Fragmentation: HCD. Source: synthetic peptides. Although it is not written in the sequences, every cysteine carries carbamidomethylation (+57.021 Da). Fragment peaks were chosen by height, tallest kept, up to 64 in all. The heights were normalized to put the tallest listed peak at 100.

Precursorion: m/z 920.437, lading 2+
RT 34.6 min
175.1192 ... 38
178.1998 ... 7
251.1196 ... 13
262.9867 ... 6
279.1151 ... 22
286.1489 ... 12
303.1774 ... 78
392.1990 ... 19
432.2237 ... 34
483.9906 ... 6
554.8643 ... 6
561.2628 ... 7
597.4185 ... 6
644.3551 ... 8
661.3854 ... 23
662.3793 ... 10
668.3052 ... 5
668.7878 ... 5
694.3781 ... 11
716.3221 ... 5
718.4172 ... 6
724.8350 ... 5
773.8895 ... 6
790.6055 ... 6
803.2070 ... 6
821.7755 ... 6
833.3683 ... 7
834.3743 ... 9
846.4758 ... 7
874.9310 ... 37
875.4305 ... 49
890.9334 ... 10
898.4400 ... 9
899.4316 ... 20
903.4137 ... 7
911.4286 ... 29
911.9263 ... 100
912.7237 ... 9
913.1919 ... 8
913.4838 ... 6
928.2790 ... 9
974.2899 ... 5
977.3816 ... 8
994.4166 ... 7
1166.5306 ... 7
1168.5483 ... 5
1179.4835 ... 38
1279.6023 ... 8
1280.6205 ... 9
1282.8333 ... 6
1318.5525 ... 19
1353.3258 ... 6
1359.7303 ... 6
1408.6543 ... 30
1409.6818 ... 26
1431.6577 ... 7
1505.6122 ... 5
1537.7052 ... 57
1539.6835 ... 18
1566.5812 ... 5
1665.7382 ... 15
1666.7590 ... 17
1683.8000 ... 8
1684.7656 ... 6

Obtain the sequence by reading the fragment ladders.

The uncharged mass of the precursor at m/z 920.437 (2+) is 1838.859 Da.

Reading from the C-terminal end, the y series starts at water plus a proton (19.018):
y1 175.1192: +156.1014 = R
y2 303.1774: +128.0582 = Q
y3 432.2237: +129.0463 = E
y4 561.2628: +129.0391 = E
y6 834.3743: +273.1115 = a gap, perhaps C(+57.02) + L/I, or S + W
y7 994.4166: +160.0423 = C(+57.02)
y9 1179.4835: +185.0669 = a gap, perhaps A + N, or G + Q
Between the last y ion and the whole peptide (MH+): 660.38 = a gap (residues unknown)

The b series is read from the N-terminus and starts from a proton (1.007):
b2 279.1151: +278.1078 = a gap, perhaps D + Y, or F + M
b3 392.1990: +113.0839 = L/I
b5 661.3854: +269.1864 = a gap, perhaps L/I + R
b6 718.4172: +57.0318 = G
b7 846.4758: +128.0586 = Q
b9 1166.5306: +320.0548 = possibly C(+57.02) + C(+57.02)
b10 1279.6023: +113.0717 = L/I
b11 1408.6543: +129.0520 = E
b12 1537.7052: +129.0509 = E
The gap from the last b ion to the whole peptide (MH+, less water) is 284.15, which corresponds to a gap, perhaps Q + R

Across the two ladders, b 1166.5306 to the complement of y 834.3743: 160.03 = C(+57.02)

Sequence with mass gaps: [278.1078]L[269.1864]GQCCLEEQR. L stands for leucine or isoleucine, which have the same mass.

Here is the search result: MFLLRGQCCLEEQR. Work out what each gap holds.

278.1078 Da is MF, whose residues add up to 278.109.
269.1864 Da is LR, whose residues add up to 269.185.
The whole peptide comes to 1838.859 Da, against 1838.859 measured.

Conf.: 0.99
Identified fragments: {"175.1192": "y1", "251.1196": "a2", "279.1151": "b2", "286.1489": "y2-NH3", "303.1774": "y2", "392.1990": "b3", "432.2237": "y3", "561.2628": "y4", "644.3551": "b5-NH3", "661.3854": "b5", "668.3052": "y10++", "716.3221": "y11-NH3++", "718.4172": "b6", "724.8350": "y11++", "833.3683": "b13++", "834.3743": "y6", "846.4758": "b7", "911.4286": "precursor-H2O++", "911.9263": "precursor-NH3++", "977.3816": "y7-NH3", "994.4166": "y7", "1166.5306": "b9", "1179.4835": "y9", "1279.6023": "b10", "1318.5525": "y10-NH3", "1408.6543": "b11", "1431.6577": "y11-NH3", "1537.7052": "b12", "1665.7382": "b13"}